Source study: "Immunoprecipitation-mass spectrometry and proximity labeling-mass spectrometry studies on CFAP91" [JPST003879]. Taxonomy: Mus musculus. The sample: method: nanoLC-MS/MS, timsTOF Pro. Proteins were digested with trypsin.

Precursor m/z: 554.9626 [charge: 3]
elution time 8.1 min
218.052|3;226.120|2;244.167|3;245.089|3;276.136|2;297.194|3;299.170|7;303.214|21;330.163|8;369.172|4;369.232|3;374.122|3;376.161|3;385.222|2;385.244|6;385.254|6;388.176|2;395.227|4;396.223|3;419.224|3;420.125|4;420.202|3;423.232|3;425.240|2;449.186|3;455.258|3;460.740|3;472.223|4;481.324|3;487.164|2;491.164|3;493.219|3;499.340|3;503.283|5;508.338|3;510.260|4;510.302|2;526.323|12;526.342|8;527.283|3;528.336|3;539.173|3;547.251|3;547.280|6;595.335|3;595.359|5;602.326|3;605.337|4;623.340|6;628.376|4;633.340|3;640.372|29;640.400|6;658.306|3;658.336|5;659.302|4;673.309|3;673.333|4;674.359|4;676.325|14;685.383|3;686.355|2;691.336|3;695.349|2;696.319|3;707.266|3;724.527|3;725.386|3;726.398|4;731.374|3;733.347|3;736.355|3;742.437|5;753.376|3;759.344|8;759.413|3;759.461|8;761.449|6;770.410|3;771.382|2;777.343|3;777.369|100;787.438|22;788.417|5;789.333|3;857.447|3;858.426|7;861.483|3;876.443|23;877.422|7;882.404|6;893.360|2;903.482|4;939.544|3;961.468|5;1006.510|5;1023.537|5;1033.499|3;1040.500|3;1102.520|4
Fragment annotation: 226.120 b2-NH3+, 299.170 internal-AIN, 303.214 y2+, 330.163 internal-VTE, 385.222 b7-H2O++, 396.223 b4-NH3+, 526.342 b5+, 547.280 y4+, 623.340 b6-NH3+, 640.372 b6+, 658.306 y5-H2O+, 659.302 y5-NH3+, 676.325 y5+, 770.410 b7-NH3+, 777.369 y6+, 787.438 b7+, 858.426 y7-H2O+, 876.443 y7+
Sequence: (cam)-KGVAINFVTEEDKR (confidence 70%); none of these (confidence 30%)